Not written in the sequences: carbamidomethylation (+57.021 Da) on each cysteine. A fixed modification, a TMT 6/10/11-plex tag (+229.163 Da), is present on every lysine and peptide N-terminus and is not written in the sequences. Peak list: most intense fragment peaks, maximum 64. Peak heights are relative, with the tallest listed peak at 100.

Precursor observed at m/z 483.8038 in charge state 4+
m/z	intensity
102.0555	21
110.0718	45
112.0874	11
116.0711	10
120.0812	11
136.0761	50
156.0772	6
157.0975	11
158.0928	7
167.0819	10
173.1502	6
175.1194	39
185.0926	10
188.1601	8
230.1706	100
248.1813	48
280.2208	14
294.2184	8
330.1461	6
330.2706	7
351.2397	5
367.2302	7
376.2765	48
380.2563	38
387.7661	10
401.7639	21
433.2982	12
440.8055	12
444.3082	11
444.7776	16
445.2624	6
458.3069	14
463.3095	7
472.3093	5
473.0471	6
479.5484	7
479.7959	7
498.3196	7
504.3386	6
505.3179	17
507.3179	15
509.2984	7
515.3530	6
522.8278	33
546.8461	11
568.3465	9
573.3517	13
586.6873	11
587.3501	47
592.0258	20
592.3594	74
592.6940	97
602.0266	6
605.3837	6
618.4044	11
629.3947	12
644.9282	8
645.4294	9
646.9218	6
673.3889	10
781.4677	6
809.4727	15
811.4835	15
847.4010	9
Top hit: KNTIEEINKR
Confidence: 99%
Mods: only the fixed ones; Calculated mass: 1931.1772 Da; Error: +4.6 ppm; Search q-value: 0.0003; Taxon: Oreochromis niloticus; Stretches of unproven order: I7-K9
Annotated peaks:
immonium E	102.0555
immonium R-NH3	112.0874
y1-NH3	158.0928
y1	175.1194
tag ion	230.1706
b1^2+	294.2184
b2^2+	351.2397
y4^2+	380.2563
b3^2+	401.7639
y5^2+	444.7776
b4^2+	458.3069
p-NH3^4+	479.5484
p-NH3^4+ M+1	479.7959
y6^2+	509.2984
y2-NH3	515.3530
b5^2+	522.8278
b6^2+	587.3501
y3-NH3	629.3947
y9^2+	673.3889

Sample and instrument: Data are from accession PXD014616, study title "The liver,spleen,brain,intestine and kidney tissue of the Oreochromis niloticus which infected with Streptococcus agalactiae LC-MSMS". Organism(s): Oreochromis niloticus niloticus. Sample details: fraction: 5. Enzyme: trypsin. Note that the data were acquired on Q Exactive with HCD fragmentation.